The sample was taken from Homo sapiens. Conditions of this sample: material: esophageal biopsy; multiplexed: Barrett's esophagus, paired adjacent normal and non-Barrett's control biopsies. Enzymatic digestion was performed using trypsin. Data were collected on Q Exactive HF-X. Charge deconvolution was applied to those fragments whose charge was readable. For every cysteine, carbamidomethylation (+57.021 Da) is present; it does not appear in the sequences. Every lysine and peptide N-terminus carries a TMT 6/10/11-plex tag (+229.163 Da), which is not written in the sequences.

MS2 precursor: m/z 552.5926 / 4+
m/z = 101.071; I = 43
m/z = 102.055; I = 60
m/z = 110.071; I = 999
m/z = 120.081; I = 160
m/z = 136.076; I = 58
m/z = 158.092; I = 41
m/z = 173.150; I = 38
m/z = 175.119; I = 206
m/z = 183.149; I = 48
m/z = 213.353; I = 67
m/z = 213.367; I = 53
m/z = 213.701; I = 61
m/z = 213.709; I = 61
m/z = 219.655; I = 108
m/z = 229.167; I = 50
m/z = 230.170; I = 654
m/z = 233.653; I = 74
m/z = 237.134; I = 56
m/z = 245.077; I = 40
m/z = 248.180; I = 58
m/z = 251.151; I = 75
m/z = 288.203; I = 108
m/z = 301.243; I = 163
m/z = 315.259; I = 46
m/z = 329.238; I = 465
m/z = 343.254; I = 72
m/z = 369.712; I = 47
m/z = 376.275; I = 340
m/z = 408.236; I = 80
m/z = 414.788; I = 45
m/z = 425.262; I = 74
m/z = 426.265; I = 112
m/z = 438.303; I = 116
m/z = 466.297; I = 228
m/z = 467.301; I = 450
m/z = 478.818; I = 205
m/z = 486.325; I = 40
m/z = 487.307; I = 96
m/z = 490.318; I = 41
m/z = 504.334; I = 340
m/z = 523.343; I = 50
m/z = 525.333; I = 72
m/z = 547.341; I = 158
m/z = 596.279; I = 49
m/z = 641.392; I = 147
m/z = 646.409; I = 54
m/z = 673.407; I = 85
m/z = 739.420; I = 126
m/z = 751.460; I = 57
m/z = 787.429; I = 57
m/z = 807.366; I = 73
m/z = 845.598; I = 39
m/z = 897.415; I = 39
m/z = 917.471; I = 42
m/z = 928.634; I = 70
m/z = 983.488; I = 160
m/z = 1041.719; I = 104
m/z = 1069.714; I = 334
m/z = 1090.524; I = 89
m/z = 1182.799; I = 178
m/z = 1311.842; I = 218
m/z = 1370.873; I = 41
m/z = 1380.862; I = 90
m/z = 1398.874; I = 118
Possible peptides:
  LKQQLLESPAHQK [0.99]
Modifications: only the fixed ones; Molecular formula: C91[13C]12H174N23[15N]3O26; Theoretical neutral mass: 2206.3406 Da; Precursor mass error: +0.3 ppm; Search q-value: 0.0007; Protein match: Calmodulin-regulated spectrin-associated protein 1 (CAMSAP1, Q5T5Y3); Protein positions: 210-222; Neutral mass: 2206.341 Da; Order not shown by the fragments: K2-Q3, P9-A10
Ion assignments:
m/z 101.071: imm Q
m/z 102.055: imm E
m/z 110.071: imm H
m/z 230.170: tag ion
m/z 315.259: a1+
m/z 343.254: b1+
m/z 376.275: y1+
m/z 414.788: b3++
m/z 478.818: b4++
m/z 486.325: y2-H2O+
m/z 487.307: y2-NH3+
m/z 504.334: y2+
m/z 641.392: y3+
m/z 1041.719: a5+
m/z 1069.714: b5+
m/z 1182.799: b6+
m/z 1311.842: b7+
m/z 1370.873: a8+
m/z 1380.862: b8-H2O+
m/z 1398.874: b8+